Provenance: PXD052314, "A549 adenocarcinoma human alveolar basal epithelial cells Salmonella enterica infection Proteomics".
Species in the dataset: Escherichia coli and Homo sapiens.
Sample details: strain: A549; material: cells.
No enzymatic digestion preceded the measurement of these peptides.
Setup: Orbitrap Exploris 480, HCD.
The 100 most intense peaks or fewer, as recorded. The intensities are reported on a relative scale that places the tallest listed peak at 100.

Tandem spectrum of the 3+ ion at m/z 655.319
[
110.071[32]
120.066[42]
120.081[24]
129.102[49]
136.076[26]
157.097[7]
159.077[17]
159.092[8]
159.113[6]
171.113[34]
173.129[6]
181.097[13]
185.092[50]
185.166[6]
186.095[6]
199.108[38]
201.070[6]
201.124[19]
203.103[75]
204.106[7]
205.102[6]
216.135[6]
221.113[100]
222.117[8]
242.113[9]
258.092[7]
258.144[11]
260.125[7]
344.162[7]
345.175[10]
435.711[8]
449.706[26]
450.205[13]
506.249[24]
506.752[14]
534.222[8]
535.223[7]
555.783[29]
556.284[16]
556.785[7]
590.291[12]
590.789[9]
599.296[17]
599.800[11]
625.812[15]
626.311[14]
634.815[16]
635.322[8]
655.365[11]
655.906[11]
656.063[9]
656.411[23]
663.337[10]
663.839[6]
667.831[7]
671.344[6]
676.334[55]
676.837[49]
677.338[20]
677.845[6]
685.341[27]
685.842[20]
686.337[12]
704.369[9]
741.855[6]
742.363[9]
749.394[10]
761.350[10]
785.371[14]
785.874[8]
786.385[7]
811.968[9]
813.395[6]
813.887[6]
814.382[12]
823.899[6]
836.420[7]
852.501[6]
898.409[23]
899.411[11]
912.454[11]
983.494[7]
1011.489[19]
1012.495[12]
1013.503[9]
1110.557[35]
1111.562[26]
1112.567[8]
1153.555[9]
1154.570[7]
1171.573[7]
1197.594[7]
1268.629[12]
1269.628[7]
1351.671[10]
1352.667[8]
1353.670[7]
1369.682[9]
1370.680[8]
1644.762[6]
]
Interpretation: PTYGDLNHLVSATMSGVTT 0.99
Molecular formula: C84H134N22O30S; Calculated mass: 1962.9357 Da; Explained intensity: 78%; Backbone bonds with an ion: 12 of 18; Precursor neutral mass: 1962.935 Da; Order not fixed by the main ion series: P1-T2, Y3-D5, L6-N7, M14-G16
Annotation: immonium H at 110.071; y1 at 120.066; int. GV-CO at 129.102; immonium Y at 136.076; int. GV at 157.097; int. SA at 159.077; a2 at 171.113; int. VT-CO at 173.129; b2-H2O at 181.097; b2 at 199.108; int. VT at 201.124; y2-H2O at 203.103; y2-H2O 13C at 204.106; y2 at 221.113; y2 13C at 222.117; int. SAT-H2O at 242.113; int. VSA at 258.144; int. SAT at 260.125; b3-H2O at 344.162; int. SGVT at 345.175; b8²⁺ at 449.706; b8²⁺ 13C at 450.205; b9²⁺ at 506.249; b9²⁺ 13C at 506.752; b5 at 534.222; b10²⁺ at 555.783; b10²⁺ 13C at 556.284; b10²⁺ 13C2 at 556.785; b11-H2O²⁺ at 590.291; b11-H2O²⁺ 13C at 590.789; b11²⁺ at 599.296; b11²⁺ 13C at 599.800; b12-H2O²⁺ at 625.812; b12-H2O²⁺ 13C at 626.311; b12²⁺ at 634.815; b12²⁺ 13C at 635.322; b13-H2O²⁺ at 676.334; b13-H2O²⁺ 13C at 676.837; b13-H2O²⁺ 13C2 at 677.338; b13-H2O²⁺ 13C3 at 677.845; b13²⁺ at 685.341; b13²⁺ 13C at 685.842; b14-H2O²⁺ at 741.855; b14-H2O²⁺ 13C at 742.363; b7 at 761.350; b15-H2O²⁺ at 785.371; b15-H2O²⁺ 13C at 785.874; b16-NH3²⁺ at 814.382; b8 at 898.409; b8 13C at 899.411; a9 at 983.494; b9 at 1011.489; b9 13C at 1012.495; b9 13C2 at 1013.503; b10 at 1110.557; b10 13C at 1111.562; b10 13C2 at 1112.567; b11 at 1197.594; b12 at 1268.629; b12 13C at 1269.628; b13-H2O at 1351.671; b13-H2O 13C at 1352.667; b13-H2O 13C2 at 1353.670; b13 at 1369.682; b13 13C at 1370.680; b16 at 1644.762